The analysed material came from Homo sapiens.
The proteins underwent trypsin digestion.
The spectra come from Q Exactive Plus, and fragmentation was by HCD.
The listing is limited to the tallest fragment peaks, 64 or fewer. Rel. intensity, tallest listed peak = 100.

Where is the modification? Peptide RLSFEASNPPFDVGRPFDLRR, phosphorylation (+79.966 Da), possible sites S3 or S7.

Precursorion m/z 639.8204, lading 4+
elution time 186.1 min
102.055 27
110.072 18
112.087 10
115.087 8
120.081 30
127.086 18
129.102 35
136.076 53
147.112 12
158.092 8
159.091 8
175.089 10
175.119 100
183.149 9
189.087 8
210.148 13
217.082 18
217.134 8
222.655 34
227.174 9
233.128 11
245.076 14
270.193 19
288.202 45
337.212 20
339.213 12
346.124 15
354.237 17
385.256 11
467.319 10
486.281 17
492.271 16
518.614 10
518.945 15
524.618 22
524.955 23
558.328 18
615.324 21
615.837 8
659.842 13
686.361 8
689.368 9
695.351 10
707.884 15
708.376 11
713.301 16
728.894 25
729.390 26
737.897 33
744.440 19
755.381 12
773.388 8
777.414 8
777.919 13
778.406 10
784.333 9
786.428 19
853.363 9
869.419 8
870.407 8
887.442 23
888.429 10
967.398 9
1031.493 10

Position of the modification: S3. Written out: RLS[+79.9663]FEASNPPFDVGRPFDLRR. Checked against b5 at 713.301 and b6 at 784.333: S3 fits, no fit for S7.

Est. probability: 98%
Explained peaks: y1 +R = 175.119; y3^2 +LR = 222.655; y9^2 = 558.328; y10^2 +D = 615.837; y11^2 +F = 689.368; y12^2 +P = 737.897; y12^3 = 492.271; y13^2 +P = 786.428; y13^3 = 524.618; y16^3 +ASN = 615.324; b2 +RL = 270.193; b5 +S[+79.9663]FE = 713.301; b6 +A = 784.333; y1-17 = 158.092; y12-18^2 = 728.894; y12-17^2 = 729.390; y13-18^2 = 777.414; y13-17^2 = 777.919; b2-17^2 = 127.086; b3-98 = 339.213; b4-98 = 486.281; b6-98 = 686.361; b7-98 = 773.388; b7-18 = 853.363; b8-98 = 887.442; b8-18 = 967.398; immonium E = 102.055; immonium R-17 = 112.087; immonium F = 120.081; y13^3 isotope = 524.955